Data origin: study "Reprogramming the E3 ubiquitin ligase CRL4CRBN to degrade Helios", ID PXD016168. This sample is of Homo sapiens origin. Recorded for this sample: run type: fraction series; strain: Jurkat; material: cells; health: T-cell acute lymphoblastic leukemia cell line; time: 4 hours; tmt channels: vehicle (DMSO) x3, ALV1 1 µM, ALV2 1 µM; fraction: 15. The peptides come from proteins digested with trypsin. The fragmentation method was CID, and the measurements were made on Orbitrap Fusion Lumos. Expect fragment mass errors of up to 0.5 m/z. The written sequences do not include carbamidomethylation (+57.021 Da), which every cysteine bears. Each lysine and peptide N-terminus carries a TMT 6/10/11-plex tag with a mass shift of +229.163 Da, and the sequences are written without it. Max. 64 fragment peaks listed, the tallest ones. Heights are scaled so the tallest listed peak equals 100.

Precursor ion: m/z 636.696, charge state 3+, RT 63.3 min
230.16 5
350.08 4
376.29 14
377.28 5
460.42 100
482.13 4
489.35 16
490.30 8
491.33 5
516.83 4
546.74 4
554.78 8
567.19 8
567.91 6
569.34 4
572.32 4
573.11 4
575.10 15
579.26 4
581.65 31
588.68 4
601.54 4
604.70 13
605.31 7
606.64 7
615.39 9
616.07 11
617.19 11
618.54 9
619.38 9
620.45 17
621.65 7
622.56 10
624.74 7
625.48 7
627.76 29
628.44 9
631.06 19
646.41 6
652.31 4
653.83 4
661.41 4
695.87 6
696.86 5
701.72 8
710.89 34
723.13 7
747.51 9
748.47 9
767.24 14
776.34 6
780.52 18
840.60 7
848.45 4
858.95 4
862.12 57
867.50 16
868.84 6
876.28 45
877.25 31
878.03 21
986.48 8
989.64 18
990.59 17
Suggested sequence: KCGDLEEELK - confident
Mods: only the fixed ones
Molecular formula: C74[13C]12H145N16[15N]3O26S
Monoisotopic mass: 1907.0642 Da
Intensity explained: 29%
Bond coverage: 6 of 9
Neutral mass: 1907.066 Da
What each peak is: 376.29 (y1), 489.35 (y2), 618.54 (y3), 989.64 (y6), 661.41 (y9 2+), 460.42 (b4 2+), 516.83 (b5 2+), 767.24 (b9 2+), 581.65 (b6 2+ or y8 2+), 747.51 (y4 or b2), 631.06 (prec-H2O 3+)